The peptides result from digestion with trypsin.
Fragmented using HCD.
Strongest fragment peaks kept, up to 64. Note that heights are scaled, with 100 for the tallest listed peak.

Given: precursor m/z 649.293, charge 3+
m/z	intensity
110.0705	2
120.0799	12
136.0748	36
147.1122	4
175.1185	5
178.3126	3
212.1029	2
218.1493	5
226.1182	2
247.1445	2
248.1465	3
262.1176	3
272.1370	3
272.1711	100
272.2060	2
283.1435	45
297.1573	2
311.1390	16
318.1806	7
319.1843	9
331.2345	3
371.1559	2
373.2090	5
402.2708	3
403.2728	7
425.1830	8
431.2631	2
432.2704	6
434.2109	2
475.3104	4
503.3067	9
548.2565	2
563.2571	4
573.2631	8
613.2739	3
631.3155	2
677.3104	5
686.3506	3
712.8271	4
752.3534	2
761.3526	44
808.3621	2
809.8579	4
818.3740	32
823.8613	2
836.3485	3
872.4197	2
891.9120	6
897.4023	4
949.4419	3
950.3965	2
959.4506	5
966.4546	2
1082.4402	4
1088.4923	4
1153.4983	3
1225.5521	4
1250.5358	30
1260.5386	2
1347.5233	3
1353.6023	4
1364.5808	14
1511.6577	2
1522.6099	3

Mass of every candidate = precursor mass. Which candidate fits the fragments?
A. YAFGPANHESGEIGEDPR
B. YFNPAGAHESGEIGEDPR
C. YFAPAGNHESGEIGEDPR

B; YFNPAGAHESGEIGEDPR. Series b and y, matched ions: 11 for A, 18 for B and 13 for C.

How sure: 99%
Peak assignments: {"110.0705": "imm H", "120.0799": "imm F", "136.0748": "imm Y", "175.1185": "y1+", "212.1029": "int(NP)", "226.1182": "int(PAG)", "262.1176": "int(FN)", "272.1711": "y2+", "283.1435": "a2+", "297.1573": "int(PAGA)", "311.1390": "b2+", "425.1830": "b3+", "563.2571": "int(PAGAHE)", "573.2631": "y5+", "613.2739": "y11++", "677.3104": "y13++", "686.3506": "y6+", "712.8271": "y14++", "752.3534": "y15-H2O++", "761.3526": "y15++", "809.8579": "y16-NH3++", "818.3740": "y16++", "872.4197": "y8+", "891.9120": "y17++", "959.4506": "y9+", "1088.4923": "y10+", "1225.5521": "y11+", "1260.5386": "b12+", "1353.6023": "y13+"}